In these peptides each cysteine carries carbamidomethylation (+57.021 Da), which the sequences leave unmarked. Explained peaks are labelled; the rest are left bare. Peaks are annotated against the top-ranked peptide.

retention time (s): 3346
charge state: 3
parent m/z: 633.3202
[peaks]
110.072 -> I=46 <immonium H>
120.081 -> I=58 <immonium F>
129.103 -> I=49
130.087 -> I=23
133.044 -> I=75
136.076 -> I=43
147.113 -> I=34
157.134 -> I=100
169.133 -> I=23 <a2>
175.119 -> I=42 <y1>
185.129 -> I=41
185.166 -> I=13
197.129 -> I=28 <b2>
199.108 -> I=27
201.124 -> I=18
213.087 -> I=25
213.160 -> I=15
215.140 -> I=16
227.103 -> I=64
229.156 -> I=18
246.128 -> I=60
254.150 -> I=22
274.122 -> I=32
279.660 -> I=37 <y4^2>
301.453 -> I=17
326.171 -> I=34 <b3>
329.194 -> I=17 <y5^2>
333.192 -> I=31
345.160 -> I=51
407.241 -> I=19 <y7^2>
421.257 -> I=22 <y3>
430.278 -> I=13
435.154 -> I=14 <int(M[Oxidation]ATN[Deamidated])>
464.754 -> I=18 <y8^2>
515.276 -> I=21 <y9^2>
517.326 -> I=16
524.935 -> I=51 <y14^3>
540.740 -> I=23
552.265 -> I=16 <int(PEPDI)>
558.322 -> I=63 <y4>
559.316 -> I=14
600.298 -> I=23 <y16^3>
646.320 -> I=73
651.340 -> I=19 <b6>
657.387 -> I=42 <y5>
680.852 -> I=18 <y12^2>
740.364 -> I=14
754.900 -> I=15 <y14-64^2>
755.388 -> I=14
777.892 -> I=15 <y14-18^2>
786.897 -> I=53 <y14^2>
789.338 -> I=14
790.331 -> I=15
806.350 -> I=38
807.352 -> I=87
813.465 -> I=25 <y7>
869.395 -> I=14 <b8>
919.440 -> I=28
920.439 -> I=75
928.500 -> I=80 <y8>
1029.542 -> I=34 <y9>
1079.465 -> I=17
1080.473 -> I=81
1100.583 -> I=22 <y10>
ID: VPEPDIM[Oxidation]ATN[Deamidated]GVVHFVR
Posterior probability: 98%
PTMs: oxidation on M7 and deamidation on N10 | Precursor error: -0.8 ppm | Bonds covered: 13 of 16 | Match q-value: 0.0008 | From protein: Periostin (postnb, A0A0R4IS83) | Protein positions: 609-625 | Order taken from the database: P4-D5, G11-V12, F15-V16

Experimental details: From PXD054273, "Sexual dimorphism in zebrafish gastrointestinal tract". Sample from Danio rerio. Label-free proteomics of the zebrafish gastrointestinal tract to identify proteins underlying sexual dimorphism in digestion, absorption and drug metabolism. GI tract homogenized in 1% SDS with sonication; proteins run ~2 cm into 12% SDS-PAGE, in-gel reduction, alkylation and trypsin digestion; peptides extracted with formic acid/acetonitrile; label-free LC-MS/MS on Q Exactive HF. Experimental condition: material: gastrointestinal tract. Digestion of the proteins employed trypsin. The peptide ions were fragmented by HCD; the mass spectrometer was Q Exactive HF.